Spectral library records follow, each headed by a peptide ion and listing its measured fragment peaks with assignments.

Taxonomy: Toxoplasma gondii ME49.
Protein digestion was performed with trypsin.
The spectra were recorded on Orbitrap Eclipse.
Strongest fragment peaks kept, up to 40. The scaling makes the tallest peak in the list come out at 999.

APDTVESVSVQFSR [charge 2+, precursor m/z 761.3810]
120.080   57 immonium F
141.102   98 a2
175.119   110 y1
181.519   83
213.087   134 internal-PD
246.127   53
284.125   69 b3
296.123   136 internal-PDT-H2O
304.162   138
314.135   123 internal-PDT
357.177   51 a4
367.161   126 b4-H2O
385.171   115 b4
395.192   64
409.218   49 y3
413.202   56 internal-PDTV
456.246   91
466.229   87 b5-H2O
518.257   56
537.277   75 y4
542.244   61 internal-PDTVE
636.348   87 y5
690.320   55
723.377   356 y6
725.864   67 y13²⁺
805.346   115
822.448   146 y7
873.439   92
909.477   530 y8
991.407   75
992.414   79
1002.479   122
1003.486   144
1020.508   95 y9-H2O
1038.520   999 y9
1102.558   53
1137.588   354 y10
1162.489   72
1238.637   221 y11
1353.662   284 y12
ID confidence: almost certain, 99%

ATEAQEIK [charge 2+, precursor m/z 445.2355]
83.060   99
84.044   124 immonium E-H2O
84.080   391 immonium K-NH3
86.096   304 immonium L/I
100.075   362
101.071   94 immonium Q
102.055   246 immonium E
110.060   101
110.071   137
127.086   167
129.102   456 y1-H2O
130.086   154 y1-NH3
145.097   640 a2
147.113   298 y1
155.081   275 b2-H2O
173.092   378 b2
175.119   278
186.088   96
200.103   114 internal-AQ
203.103   194 internal-TE-CO
231.098   116 internal-TE
241.082   107
258.109   179 internal-QE
260.197   244 y2
284.125   124 b3-H2O
311.136   176 internal-EAQ-H2O
329.147   309 internal-EAQ
371.230   109 y3-H2O
389.241   178 y3
428.271   166
440.177   146
458.190   213 internal-EAQE
500.273   95 y4-NH3
505.238   93
517.298   156 y4
588.337   792 y5
699.372   214 y6-H2O
717.380   999 y6
818.427   199 y7
828.409   104
ID confidence: almost certain, 99%

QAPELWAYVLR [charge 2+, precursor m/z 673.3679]
120.080   371
136.075   246 immonium Y
147.112   69
154.097   109
155.081   103
172.108   156 a2
175.118   78 y1
181.499   84
182.092   158 b2-H2O
187.107   46
199.107   88 internal-PE-CO
200.102   84 b2
227.102   210 internal-PE
246.182   53
280.128   49 b3-NH3
283.144   160
340.187   163 internal-PEL
377.221   58
409.173   90 b4-NH3
482.237   49
550.334   102 y4
564.814   55 y9-H2O²⁺
573.819   180 y9²⁺
581.305   126
621.371   309 y5
664.362   126 p-H2O²⁺
694.391   97
737.366   45
738.361   64
765.426   74
807.451   497 y6
837.431   64
853.930   68
854.431   98
893.484   68
920.534   359 y7
935.962   63
984.490   59
1049.575   192 y8
1146.630   999 y9
ID confidence: almost certain, 99%